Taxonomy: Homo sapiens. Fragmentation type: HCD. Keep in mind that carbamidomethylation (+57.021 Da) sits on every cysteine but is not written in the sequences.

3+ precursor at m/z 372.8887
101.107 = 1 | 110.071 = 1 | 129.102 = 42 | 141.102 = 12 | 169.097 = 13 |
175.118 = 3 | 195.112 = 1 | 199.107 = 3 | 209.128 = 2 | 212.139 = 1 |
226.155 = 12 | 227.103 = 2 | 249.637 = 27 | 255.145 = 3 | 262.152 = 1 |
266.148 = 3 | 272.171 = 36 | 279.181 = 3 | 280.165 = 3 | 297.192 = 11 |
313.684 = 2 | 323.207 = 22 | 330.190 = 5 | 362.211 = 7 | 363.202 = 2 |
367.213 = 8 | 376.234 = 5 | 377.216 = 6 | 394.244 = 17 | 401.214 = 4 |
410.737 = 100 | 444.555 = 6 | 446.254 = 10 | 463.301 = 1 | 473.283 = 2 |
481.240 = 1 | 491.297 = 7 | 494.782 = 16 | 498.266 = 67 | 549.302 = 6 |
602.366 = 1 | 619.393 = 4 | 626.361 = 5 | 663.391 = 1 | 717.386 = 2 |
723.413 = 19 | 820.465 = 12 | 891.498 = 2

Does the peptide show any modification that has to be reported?
None to report.

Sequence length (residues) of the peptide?
10 amino acid residues.

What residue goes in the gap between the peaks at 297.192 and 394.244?
Gap: 97.052 | Match: proline (P) | Residue mass: 97.053

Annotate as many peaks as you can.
[(101.11, "a(1)"), (141.10, "int(PA-CO)"), (169.10, "int(PA)"), (175.12, "y(1)"), (195.11, "int(PP)"), (199.11, "int(PE-CO)"), (209.13, "b(2)-NH3"), (226.16, "b(2)"), (227.10, "int(PE)"), (249.64, "y(4) 2+"), (255.15, "y(2)-NH3"), (266.15, "int(PAP)"), (272.17, "y(2)"), (279.18, "b(3)-H2O"), (280.17, "b(3)-NH3"), (297.19, "b(3)"), (313.68, "y(5) 2+"), (323.21, "int(PPK)"), (330.19, "y(9) 3+"), (362.21, "y(6) 2+"), (363.20, "int(PAPP)"), (367.21, "precursor-NH3 3+"), (376.23, "b(4)-H2O"), (377.22, "b(4)-NH3"), (394.24, "b(4)"), (401.21, "y(3)"), (410.74, "y(7) 2+"), (446.25, "y(8) 2+"), (463.30, "a(5)"), (473.28, "b(5)-H2O"), (481.24, "y(4)-NH3"), (491.30, "b(5)"), (494.78, "y(9) 2+"), (498.27, "y(4)"), (549.30, "int(PPKPE)"), (602.37, "b(6)-NH3"), (619.39, "b(6)"), (626.36, "y(5)"), (723.41, "y(6)"), (820.47, "y(7)"), (891.50, "y(8)")]

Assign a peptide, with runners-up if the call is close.
KPAPPKPEPR [confident, 99%]